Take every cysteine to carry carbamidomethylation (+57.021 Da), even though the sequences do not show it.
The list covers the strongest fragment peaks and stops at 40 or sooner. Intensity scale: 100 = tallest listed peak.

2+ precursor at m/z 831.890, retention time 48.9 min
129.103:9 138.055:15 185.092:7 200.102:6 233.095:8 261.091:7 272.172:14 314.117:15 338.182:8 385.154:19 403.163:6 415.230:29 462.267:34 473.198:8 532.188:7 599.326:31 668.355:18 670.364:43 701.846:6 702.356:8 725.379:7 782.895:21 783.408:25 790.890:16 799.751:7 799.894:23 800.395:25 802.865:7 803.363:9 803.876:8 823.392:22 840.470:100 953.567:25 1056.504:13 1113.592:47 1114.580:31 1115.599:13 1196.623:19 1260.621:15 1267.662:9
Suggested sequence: EMAAM[+15.9949]CLGLAHSLSR [very high, 99%]
PTMs: oxidation on M5
Molecular formula: C67H115N21O22S3
Theoretical neutral mass: 1661.7688 Da
Intensity explained: 57%
Cleavages seen: 7 of 14
Source protein: Nucleolar protein 58 (NOP58, Q9Y2X3)
Location: 134-148
Measured neutral mass: 1661.765 Da
Fragment annotation:
129.103 9 unassigned
138.055 15 unassigned
185.092 7 unassigned
200.102 6 unassigned
233.095 8 a2
261.091 7 b2
272.172 14 unassigned
314.117 15 b3-18
338.182 8 int. HSL
385.154 19 b4-18
403.163 6 b4
415.230 29 unassigned
462.267 34 y4
473.198 8 unassigned
532.188 7 b5-18
599.326 31 y5
668.355 18 unassigned
670.364 43 y6
701.846 6 y13^2
702.356 8 unassigned
725.379 7 unassigned
782.895 21 unassigned
783.408 25 unassigned
790.890 16 unassigned
799.751 7 unassigned
799.894 23 p-64^2
800.395 25 p-64^2 iso1
802.865 7 unassigned
803.363 9 unassigned
803.876 8 unassigned
823.392 22 unassigned
840.470 100 y8
953.567 25 unassigned
1056.504 13 unassigned
1113.592 47 y10
1114.580 31 unassigned
1115.599 13 unassigned
1196.623 19 y11-64
1260.621 15 y11
1267.662 9 y12-64

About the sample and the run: organism=Homo sapiens. Recorded for this sample: strain: U2OS; treatment: untreated; time: 0 h; extract: His10-SUMO-2 conjugate purification (denaturing). Digestion protease: trypsin. Fragmentation method: HCD.